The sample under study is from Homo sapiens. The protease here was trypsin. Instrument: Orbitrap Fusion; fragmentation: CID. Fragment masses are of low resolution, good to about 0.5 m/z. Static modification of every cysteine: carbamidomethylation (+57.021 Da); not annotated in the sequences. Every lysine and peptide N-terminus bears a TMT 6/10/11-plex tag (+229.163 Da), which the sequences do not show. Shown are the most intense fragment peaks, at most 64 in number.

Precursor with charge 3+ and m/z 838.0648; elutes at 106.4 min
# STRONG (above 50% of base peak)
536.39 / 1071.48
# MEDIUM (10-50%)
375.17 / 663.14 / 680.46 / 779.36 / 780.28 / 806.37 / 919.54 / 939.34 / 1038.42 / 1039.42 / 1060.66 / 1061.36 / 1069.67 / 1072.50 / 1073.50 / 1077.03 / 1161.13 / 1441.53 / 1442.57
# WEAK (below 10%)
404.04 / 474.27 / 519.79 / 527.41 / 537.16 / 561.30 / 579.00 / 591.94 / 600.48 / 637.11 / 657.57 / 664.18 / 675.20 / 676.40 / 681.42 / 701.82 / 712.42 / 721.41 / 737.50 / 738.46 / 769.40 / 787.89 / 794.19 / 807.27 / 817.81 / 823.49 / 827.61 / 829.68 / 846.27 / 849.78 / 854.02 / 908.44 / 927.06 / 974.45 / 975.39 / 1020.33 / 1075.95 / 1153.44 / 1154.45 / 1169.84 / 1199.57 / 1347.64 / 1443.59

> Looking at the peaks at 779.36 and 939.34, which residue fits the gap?
The interval measures 159.98 and matches cysteine (C) with carbamidomethylation, residue mass 160.03.

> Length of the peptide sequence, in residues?
The peptide has 20 residues.

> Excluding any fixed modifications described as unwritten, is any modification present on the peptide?
The answer is no.

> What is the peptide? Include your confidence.
EGYTVCVDCQPPAMNSVSLR [99%]

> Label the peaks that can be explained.
y3	375.17
y4	474.27
y5	561.30
y6	675.20
y7	806.37
y9	974.45
y10	1071.48
y10++	536.39
y11	1199.57
y11++	600.48
y12++	680.46
b5	779.36
b6	939.34
b7	1038.42
b7++	519.79
b8	1153.44
b10	1441.53
b10++	721.41
b13++	854.02
b14++	919.54
b17++	1069.67
b10-H2O++	712.42
b17-H2O++	1060.66
y6 iso1	676.40
b5 iso1	780.28
y7 iso1	807.27
y9 iso1	975.39
b7 iso1	1039.42
y10 iso1	1072.50
b8 iso1	1154.45
b10 iso1	1442.57

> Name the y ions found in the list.
y3, y4, y5, y6, y7, y9, y10, y11 and y12.

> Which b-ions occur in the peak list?
b5, b6, b7, b8, b10, b13, b14 and b17.

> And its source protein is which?
Somatomedin-B and thrombospondin type-1 domain-containing protein (SBSPON, Q8IVN8), residues 197 to 216.